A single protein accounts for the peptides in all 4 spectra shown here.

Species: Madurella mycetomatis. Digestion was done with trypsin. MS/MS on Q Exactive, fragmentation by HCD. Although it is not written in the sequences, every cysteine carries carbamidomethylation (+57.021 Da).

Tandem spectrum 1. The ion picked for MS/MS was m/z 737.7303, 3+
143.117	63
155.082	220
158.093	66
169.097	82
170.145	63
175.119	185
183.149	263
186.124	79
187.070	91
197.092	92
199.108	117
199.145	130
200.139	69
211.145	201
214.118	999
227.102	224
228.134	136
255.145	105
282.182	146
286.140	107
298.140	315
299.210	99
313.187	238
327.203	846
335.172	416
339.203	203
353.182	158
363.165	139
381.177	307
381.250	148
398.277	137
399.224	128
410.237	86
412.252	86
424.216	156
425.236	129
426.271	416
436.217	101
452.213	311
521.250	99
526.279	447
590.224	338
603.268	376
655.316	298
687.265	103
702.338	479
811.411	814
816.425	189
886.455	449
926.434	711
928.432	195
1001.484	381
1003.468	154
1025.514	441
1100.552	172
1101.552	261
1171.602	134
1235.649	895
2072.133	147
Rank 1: VNLVVPGPEAPLVDGVEGFFR
Reliability: 0.99
Ion assignments: b2 (214.12) | y11 (1235.65) | b3 (327.20) | y7 (811.41) | y8 (926.43) | y4 (526.28) | y9 (1025.51) | b4 (426.27) | int. PEA (298.14) | int. PGPEA (452.21) | int. PGPE (381.18) | y5 (655.32) | int. PL-CO (183.15) | int. PE (227.10) | int. PG (155.08) | int. PL (211.15) | y1 (175.12) | int. APLV (381.25) | int. APL (282.18) | a4 (398.28) | int. NL (228.13) | int. VV (199.15) | int. PE-CO (199.11) | int. GVE (286.14) | a3 (299.21) | b2-NH3 (197.09) | int. EG (187.07) | int. AP (169.10) | a2 (186.12) | int. NL-CO (200.14) | y1-NH3 (158.09)

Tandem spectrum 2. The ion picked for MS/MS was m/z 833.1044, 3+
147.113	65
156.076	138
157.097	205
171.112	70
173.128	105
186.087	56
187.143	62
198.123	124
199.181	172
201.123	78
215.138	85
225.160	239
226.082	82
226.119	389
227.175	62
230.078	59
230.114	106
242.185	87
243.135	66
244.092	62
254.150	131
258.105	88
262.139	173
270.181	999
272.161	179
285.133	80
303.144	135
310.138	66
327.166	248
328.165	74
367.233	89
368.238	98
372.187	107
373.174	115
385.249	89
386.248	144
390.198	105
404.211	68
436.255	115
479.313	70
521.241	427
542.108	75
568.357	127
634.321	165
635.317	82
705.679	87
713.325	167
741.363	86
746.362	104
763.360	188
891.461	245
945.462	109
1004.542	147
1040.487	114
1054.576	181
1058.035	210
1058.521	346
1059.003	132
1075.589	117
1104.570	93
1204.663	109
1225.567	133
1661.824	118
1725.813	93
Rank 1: GVIIPQTQEEAQQALKEIMQDK
Reliability: 0.99
Ion assignments: b3 (270.18) | y4 (521.24) | int. PQT (327.17) | y7 (891.46) | y18²⁺ (1058.04) | b2 (157.10) | y6 (763.36) | y2 (262.14) | y5 (634.32) | y8 (1004.54) | y9 (1075.59) | y3-NH3 (373.17) | y16²⁺ (945.46) | y3-H2O (372.19) | y3 (390.20) | a3 (242.19) | y1 (147.11)

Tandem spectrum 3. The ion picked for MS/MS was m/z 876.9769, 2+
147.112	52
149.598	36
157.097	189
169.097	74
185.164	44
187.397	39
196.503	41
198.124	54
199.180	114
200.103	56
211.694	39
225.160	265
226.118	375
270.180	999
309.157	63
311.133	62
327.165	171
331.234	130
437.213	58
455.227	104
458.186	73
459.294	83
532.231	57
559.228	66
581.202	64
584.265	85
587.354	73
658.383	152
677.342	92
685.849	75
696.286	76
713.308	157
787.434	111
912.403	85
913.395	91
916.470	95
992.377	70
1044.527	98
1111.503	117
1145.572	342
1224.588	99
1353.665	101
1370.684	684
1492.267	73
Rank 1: GVIIPQTQEEAQQALK
Reliability: 0.99
Ion assignments: b3 (270.18) | y12 (1370.68) | int. PQ (226.12) | y10 (1145.57) | b2 (157.10) | int. PQT (327.17) | int. PQTQEE (713.31) | y6 (658.38) | y3 (331.23) | y7 (787.43) | y12-NH3 (1353.67) | y9 (1044.53) | y8 (916.47) | y12-NH3²⁺ (677.34) | int. PQTQE (584.27) | y4 (459.29) | y12²⁺ (685.85) | y5 (587.35) | int. QEEA (458.19) | int. PQT-H2O (309.16) | int. AQ (200.10) | int. PQ-CO (198.12) | y1 (147.11)

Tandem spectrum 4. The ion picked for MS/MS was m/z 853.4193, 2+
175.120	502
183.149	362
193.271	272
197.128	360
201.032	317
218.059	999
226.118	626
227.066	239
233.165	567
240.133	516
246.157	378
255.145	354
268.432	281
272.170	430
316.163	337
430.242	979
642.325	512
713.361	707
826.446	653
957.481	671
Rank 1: GCLFTGLMIAPDGTPR
Reliability: 0.99
Ion assignments: b2 (218.06) | y4 (430.24) | y7 (713.36) | y9 (957.48) | y8 (826.45) | y6 (642.33) | y1 (175.12) | y2 (272.17) | y2-NH3 (255.15)

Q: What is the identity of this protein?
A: Bifunctional purine biosynthetic protein ADE1 (MMYC01_206580, A0A175W0D7).

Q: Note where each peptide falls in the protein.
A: VNLVVPGPEAPLVDGVEGFFR (69-89), GVIIPQTQEEAQQALK (158-173), GVIIPQTQEEAQQALKEIMQDK (158-179), GCLFTGLMIAPDGTPR (272-287).

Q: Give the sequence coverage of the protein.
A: Coverage 7% (59/791 residues).